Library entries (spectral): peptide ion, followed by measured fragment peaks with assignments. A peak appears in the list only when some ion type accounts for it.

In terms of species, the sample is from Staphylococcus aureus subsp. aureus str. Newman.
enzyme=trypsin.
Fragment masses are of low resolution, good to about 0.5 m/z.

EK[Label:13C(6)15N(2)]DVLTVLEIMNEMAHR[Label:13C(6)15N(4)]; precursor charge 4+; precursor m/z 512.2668
BEGIN PEAKS
185.17[5] = y1,
418.75[26] = y10+++,
449.70[15] = y7++,
451.60[16] = y11+++,
497.39[57] = y8-H2O++,
561.76[8] = y9-H2O++,
566.06[8] = b10-H2O++,
570.81[67] = y9++,
627.37[56] = y10++,
653.58[100] = y5,
676.76[19] = y11++,
727.46[21] = y12++,
767.53[6] = y6,
793.52[8] = b7
END PEAKS
Assignment confidence: secure, 99%

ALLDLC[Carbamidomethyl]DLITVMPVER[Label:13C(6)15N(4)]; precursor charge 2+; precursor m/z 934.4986
BEGIN PEAKS
510.34[50] = y4,
511.35[7] = y4 isotope,
641.37[100] = y5,
642.39[21] = y5 isotope,
686.39[5] = b6,
740.55[17] = y6,
741.48[5] = y6 isotope,
801.48[7] = b7,
841.48[61] = y7,
842.58[27] = y7 isotope,
914.44[18] = b8,
954.64[16] = y8,
955.62[11] = y8 isotope,
1027.63[22] = b9,
1028.68[17] = b9 isotope,
1128.78[6] = b10,
1182.64[9] = y10,
1183.76[6] = y10 isotope,
1227.78[16] = b11,
1358.73[11] = b12,
1359.83[12] = b12 isotope
END PEAKS
Assignment confidence: secure, 99%

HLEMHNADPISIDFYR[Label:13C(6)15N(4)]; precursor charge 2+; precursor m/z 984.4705
BEGIN PEAKS
362.21[4] = b3-H2O,
495.33[8] = y3,
511.35[3] = b4,
610.38[5] = y4,
620.42[2] = a5,
648.42[4] = b5,
729.53[4] = y12++,
762.47[7] = b6,
810.51[8] = y6,
833.60[5] = b7,
859.59[8] = y14++,
916.07[6] = y15++,
948.48[57] = b8,
949.50[10] = b8 isotope,
1020.59[100] = y8,
1021.71[8] = y8 isotope,
1135.63[14] = y9,
1158.76[6] = b10,
1206.67[7] = y10,
1227.77[3] = b11-H2O,
1320.80[14] = y11,
1321.92[3] = y11 isotope,
1457.93[14] = y12,
1458.83[4] = y12 isotope,
1473.82[12] = b13,
1589.01[11] = y13,
1717.91[9] = y14,
1719.03[3] = y14 isotope,
1783.94[3] = b15
END PEAKS
Assignment confidence: secure, 99%

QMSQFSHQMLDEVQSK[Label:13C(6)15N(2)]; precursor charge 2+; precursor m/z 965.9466
BEGIN PEAKS
370.27[8] = y3,
458.23[5] = b4-NH3,
469.30[16] = y4,
598.38[47] = y5,
599.45[5] = y5 isotope,
605.36[9] = b5-NH3,
713.43[26] = y6,
728.84[6] = y12++,
826.50[12] = y7,
829.42[16] = b7-NH3,
836.63[33] = y14++,
957.31[100] = parent-H2O++,
1068.58[15] = y9-NH3,
1085.62[17] = y9,
1086.66[8] = y9 isotope,
1200.69[5] = b10-H2O,
1201.63[21] = b10-NH3,
1202.64[8] = b10-NH3 isotope,
1222.75[22] = y10,
1223.66[12] = y10 isotope,
1309.85[32] = y11,
1310.79[8] = y11 isotope,
1315.71[13] = b11-H2O,
1316.69[47] = b11-NH3,
1317.69[21] = b11-NH3 isotope,
1333.78[9] = b11,
1334.73[5] = b11 isotope,
1445.71[19] = b12-NH3,
1446.80[9] = b12-NH3 isotope,
1456.94[10] = y12,
1543.79[6] = b13-H2O,
1544.75[26] = b13-NH3,
1545.79[16] = b13-NH3 isotope,
1672.83[13] = b14-NH3,
1673.88[13] = b14-NH3 isotope
END PEAKS
Assignment confidence: secure, 99%

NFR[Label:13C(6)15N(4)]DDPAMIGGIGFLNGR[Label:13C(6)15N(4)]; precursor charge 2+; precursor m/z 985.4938
BEGIN PEAKS
428.31[2] = b3,
526.43[3] = b4-NH3,
543.22[8] = b4,
544.33[2] = b4 isotope,
640.38[2] = b5-H2O,
641.30[11] = b5-NH3,
658.32[55] = b5,
659.36[5] = b5 isotope,
843.65[2] = y8,
900.46[9] = y9,
957.56[4] = b8,
1013.72[3] = y10,
1294.81[3] = y13-H2O,
1312.81[100] = y13,
1313.79[22] = y13 isotope,
1427.85[6] = y14,
1428.97[3] = y14 isotope
END PEAKS
Assignment confidence: secure, 99%